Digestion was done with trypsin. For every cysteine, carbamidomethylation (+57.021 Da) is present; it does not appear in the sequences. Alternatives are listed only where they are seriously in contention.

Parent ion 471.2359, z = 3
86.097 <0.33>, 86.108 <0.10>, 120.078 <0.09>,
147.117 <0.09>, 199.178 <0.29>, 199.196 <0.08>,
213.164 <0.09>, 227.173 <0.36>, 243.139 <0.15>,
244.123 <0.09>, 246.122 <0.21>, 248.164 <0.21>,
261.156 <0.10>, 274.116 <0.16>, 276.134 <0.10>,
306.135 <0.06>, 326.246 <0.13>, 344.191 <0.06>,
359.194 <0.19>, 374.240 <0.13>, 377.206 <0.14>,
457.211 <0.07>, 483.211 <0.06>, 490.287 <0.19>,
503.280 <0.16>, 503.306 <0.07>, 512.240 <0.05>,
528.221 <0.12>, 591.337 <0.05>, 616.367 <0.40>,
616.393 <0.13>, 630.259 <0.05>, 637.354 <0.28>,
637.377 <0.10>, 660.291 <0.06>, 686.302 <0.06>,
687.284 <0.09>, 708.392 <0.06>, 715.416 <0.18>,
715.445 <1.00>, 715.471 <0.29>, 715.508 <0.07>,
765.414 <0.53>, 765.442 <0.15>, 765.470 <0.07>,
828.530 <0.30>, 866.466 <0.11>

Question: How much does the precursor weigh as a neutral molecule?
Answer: 1410.686 Da, the result of (m/z minus 1.00728) times 3.

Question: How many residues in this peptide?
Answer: Residues: 13.

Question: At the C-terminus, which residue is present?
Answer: That is lysine (K).

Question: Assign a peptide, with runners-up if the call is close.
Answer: SWGNTTGAFLETK
How sure: 99%

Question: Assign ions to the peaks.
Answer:
y2	248.164
y3	377.206
y4	490.287
y5	637.354
y6	708.392
y7	765.414
y8	866.466
b2	274.116
y3-H2O	359.194
b5-H2O	528.221
b6-NH3	630.259
b7-H2O	686.302
b7-NH3	687.284
a2	246.122
internal GAF	276.134
L/I immonium	86.097
F immonium	120.078

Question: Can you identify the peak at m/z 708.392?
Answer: mz=708.392; ion=y6; description=the last 6 residues (AFLETK), charge 1+

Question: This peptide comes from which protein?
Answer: Outer membrane protein (HG562_03560, A0AAE7P6U3, Helicobacter pylori), residues 188 to 200; number of other genes with the same peptide: 25.